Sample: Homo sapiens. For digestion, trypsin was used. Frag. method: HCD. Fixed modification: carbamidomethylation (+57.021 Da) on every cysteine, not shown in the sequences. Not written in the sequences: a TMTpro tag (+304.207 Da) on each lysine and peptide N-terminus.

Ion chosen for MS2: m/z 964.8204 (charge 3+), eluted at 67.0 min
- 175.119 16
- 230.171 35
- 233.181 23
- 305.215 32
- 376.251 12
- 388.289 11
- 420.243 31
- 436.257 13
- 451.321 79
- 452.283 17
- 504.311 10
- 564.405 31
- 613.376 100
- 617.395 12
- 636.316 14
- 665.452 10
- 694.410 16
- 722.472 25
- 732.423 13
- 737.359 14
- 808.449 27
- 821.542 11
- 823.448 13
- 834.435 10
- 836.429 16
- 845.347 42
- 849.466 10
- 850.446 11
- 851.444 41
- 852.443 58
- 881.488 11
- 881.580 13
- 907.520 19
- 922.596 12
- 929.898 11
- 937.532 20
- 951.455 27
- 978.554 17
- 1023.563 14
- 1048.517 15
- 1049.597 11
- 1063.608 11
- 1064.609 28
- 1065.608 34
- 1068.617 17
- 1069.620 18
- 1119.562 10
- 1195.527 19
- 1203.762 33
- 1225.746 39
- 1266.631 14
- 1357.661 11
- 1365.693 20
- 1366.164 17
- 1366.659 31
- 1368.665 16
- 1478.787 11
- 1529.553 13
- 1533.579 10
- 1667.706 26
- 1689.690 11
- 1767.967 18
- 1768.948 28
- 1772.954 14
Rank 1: DSETVDEDEEVDPALTVGTIK plus a sodium ion in place of a proton (+21.982 Da), site not determined 90%
Protein's organism: Homo sapiens
Assigned peaks: 451.321 y1, 1203.762 y9, 305.215 tag ion, 420.243 b1, 564.405 y2, 951.455 b6, 722.472 y4, 1195.527 b8, 836.429 b5, 737.359 b4, 636.316 b3, 922.596 y6, 1689.690 b12, 821.542 y5, 665.452 y3, 849.466 y13++